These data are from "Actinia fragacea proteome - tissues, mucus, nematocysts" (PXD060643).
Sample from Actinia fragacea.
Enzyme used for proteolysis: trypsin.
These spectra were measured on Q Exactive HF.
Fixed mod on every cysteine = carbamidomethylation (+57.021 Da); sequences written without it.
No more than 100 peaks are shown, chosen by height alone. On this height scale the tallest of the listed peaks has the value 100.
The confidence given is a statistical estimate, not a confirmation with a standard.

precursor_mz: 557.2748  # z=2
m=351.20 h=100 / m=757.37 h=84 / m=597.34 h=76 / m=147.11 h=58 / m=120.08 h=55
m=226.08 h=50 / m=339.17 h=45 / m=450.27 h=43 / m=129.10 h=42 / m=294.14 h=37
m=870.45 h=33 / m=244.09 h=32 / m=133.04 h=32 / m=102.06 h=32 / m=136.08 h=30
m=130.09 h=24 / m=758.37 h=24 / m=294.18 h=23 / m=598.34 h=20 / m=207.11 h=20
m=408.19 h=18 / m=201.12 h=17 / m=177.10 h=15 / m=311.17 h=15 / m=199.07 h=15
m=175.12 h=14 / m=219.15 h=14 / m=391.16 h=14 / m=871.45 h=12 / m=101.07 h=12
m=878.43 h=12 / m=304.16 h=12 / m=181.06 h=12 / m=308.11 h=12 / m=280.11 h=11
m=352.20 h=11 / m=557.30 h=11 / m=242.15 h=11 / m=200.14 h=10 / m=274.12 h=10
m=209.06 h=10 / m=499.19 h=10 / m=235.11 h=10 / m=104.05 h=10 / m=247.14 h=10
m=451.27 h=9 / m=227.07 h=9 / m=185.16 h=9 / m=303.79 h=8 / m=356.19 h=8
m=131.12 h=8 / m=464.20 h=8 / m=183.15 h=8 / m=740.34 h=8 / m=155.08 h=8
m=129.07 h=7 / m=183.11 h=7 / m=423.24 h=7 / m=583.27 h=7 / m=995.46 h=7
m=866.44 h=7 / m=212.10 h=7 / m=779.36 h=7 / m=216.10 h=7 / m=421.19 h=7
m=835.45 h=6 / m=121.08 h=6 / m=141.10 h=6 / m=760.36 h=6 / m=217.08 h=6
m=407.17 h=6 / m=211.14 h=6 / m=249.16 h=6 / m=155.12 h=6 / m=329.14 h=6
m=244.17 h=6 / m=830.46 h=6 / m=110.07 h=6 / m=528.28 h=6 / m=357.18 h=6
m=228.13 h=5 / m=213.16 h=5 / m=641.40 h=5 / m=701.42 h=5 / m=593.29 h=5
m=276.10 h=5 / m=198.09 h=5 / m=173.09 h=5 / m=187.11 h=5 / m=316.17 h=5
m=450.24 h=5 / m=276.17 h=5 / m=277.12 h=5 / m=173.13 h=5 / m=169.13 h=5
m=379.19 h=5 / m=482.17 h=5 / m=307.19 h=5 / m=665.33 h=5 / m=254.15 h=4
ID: ENLCFVGFK
Confidence: near certain, 99%
Mods: only the fixed ones | Precursor error: +2.3 ppm | Matched intensity: 64% | Bonds covered: 7 of 8 | Protein: Phosphatidylinositol 4,5-bisphosphate 5-phosphatase A-like (LOC116305212, A0A6P8IYP9) | Residues: 218-226
Annotated peaks: a1 = 102.06; immonium F = 120.08; immonium F 13C = 121.08; y1-H2O = 129.10; y1-NH3 = 130.09; immonium C(cam) = 133.04; y1 = 147.11; int(NL-CO) = 200.14; a2 = 216.10; int(FV-CO) = 219.15; b2-H2O = 226.08; b2-NH3 = 227.07; int(NL) = 228.13; b2 = 244.09; int(FV) = 247.14; int(LC) = 274.12; y2-H2O = 276.17; int(CF-CO) = 280.11; y2 = 294.18; int(FVG) = 304.16; int(CF) = 308.11; b3-H2O = 339.17; y3 = 351.20; y3 13C = 352.20; b3 = 357.18; y6++ = 379.19; int(CFV) = 407.17; int(LCF) = 421.19; y4 = 450.27; y4 13C = 451.27; int(CFVG) = 464.20; b4-H2O = 499.19; y5 = 597.34; y5 13C = 598.34; y6-NH3 = 740.34; y6 = 757.37; y6 13C = 758.37; y7 = 870.45; y7 13C = 871.45